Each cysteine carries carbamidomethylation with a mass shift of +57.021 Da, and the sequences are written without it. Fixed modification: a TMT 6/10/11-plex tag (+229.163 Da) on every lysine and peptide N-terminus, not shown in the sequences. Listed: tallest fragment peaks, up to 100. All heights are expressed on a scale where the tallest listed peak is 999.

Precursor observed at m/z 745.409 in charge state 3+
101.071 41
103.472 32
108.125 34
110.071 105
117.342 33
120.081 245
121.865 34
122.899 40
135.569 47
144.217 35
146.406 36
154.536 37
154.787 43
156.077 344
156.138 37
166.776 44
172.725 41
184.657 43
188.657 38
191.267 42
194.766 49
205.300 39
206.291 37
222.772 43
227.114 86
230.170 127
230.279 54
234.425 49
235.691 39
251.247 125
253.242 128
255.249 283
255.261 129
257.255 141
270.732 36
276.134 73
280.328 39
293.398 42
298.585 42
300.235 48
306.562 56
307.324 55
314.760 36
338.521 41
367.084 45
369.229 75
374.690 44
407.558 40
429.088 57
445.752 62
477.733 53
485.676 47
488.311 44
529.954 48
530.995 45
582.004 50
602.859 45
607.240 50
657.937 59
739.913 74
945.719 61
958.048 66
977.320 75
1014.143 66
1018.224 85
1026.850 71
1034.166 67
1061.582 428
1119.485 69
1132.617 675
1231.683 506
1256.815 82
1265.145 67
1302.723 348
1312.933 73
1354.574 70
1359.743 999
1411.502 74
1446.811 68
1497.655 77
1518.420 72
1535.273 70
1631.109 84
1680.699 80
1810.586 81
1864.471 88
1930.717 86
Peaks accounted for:
101.07 → imm Q
110.07 → imm H
120.08 → imm F
156.08 → y1
227.11 → y2
230.17 → whole tag
276.13 → FQ internal
1061.58 → b6
1132.62 → b7
1231.68 → b8
1302.72 → b9
1359.74 → b10
Sequence: DKCGAAAVAGFFQILAH - very low
Precursor neutral mass: 2233.205 Da

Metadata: Source species: Cyprinodon variegatus. Recorded for this sample: run type: fraction series; material: liver; sex: male; TMT mix: 5 ethinyl estradiol 100 ng/L pools and 5 solvent control (DMSO) pools; time: 7 days exposure. Protease used: trypsin. Instrument for these spectra: LTQ Orbitrap Elite.